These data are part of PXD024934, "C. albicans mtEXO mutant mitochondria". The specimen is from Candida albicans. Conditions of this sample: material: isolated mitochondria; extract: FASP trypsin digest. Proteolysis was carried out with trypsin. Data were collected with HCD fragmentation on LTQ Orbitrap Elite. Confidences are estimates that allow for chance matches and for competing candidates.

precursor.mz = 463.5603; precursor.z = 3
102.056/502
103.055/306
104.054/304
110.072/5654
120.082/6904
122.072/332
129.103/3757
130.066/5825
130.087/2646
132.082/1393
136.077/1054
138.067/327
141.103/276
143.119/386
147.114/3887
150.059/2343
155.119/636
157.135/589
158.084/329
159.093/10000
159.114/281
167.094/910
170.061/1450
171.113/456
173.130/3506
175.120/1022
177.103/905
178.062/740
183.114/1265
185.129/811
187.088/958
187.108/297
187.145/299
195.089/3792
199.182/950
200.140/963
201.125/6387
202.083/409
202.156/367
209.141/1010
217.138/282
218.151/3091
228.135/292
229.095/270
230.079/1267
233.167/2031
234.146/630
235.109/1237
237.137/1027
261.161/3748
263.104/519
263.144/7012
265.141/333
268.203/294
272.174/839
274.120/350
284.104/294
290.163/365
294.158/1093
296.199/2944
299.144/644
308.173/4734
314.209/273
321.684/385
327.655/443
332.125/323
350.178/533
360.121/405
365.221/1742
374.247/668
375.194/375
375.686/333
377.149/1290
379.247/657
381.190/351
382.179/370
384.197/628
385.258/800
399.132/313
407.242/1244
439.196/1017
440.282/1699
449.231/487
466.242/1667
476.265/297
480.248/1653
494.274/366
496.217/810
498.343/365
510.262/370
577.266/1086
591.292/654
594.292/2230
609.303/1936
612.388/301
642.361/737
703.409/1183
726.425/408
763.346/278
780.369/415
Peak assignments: y1 +K 147.114, y2 +A 218.151, y3 +F 365.221, y3 2+ 183.114, y4 +D 480.248, y5 +N 594.292, y6 +W 780.369, b2 +LG 171.113, b3 +H 308.173, b4 +V 407.242, b5 +S 494.274, b6 +D 609.303, y1-H2O 129.103, y1-NH3 130.087, y2-H2O 200.140, y2-NH3 201.125, y5-NH3 577.266, y6-NH3 763.346, y6-NH3 2+ 382.179, y7-H2O 2+ 439.196, b3-H2O 290.163, b5-H2O 476.265, b6-H2O 591.292, a2 143.119, a4 379.247, int VS-CO 159.114, int GH-CO 167.094, int VS 187.108, int GH 195.089, int ND-CO 202.083, int HV-CO 209.141, int ND 230.079, int DF-CO 235.109, int HV 237.137, int DF 263.104, int GHV 294.158, int NDF 377.149, int GHVS 381.190, imm. H 110.072, imm. F 120.082, imm. W 159.093
Sequence: LGHVSDWNDFAK
Chance of being right: 0.99
Mods: none
Calculated mass: 1387.6521 Da
Precursor mass error: +5.0 ppm
Intensity explained: 57%
Backbone bonds with an ion: 10 of 11
Protein match: AB hydrolase-1 domain-containing protein (CAALFM_C208390WA, Q59K70)
Residues: 120-131